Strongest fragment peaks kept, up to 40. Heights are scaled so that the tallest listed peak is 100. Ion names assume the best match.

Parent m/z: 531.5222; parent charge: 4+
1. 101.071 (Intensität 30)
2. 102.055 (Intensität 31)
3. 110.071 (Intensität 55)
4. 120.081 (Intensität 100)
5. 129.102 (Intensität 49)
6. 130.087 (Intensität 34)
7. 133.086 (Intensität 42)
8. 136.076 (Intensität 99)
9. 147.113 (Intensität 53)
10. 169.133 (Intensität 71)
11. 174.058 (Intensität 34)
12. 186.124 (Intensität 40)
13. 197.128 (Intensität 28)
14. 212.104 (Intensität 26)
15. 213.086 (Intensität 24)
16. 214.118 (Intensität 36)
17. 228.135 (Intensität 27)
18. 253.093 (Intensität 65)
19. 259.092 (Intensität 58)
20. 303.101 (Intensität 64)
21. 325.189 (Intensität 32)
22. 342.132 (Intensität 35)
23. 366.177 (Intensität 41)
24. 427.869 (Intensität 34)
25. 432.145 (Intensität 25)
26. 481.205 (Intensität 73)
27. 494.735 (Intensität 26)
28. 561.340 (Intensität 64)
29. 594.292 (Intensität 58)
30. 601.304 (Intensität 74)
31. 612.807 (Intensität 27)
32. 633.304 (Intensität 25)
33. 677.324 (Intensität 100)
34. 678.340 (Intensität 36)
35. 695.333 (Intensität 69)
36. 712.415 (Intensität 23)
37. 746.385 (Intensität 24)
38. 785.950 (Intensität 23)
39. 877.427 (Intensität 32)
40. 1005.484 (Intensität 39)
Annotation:
y1: 147.113
y5: 633.304
y6: 746.385
y7: 877.427
y8: 1005.484
y10++: 601.304
b2: 253.093
b3: 366.177
b4: 481.205
b5: 594.292
b6: 695.333
y1-H2O: 129.102
y1-NH3: 130.087
y8-NH3++: 494.735
b6-H2O: 677.324
int PV-CO: 169.133
int PV: 197.128
int NP: 212.104
int IN: 228.135
int INP: 325.189
Imm-Q: 101.071
Imm-H: 110.071
Imm-F: 120.081
Match: DHIDITINPVQMLHDFSK, probability 99%
Elemental formula: C94H147N25O29S; Monoisotopic mass: 2122.0517 Da; Error: +3.7 ppm; Explained intensity: 62%; Cleavages seen: 11 of 17; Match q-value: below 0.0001; Species: Mus musculus; Neutral mass: 2122.060 Da

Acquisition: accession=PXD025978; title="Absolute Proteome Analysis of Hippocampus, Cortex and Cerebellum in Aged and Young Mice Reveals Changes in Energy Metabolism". This one is from Mus musculus. The sample: strain: C57BL/10J; extract: SDS lysate, MED FASP LysC and trypsin digest. The proteins were cleaved with trypsin. Acquisition details: instrument Q Exactive HF, fragmentation HCD.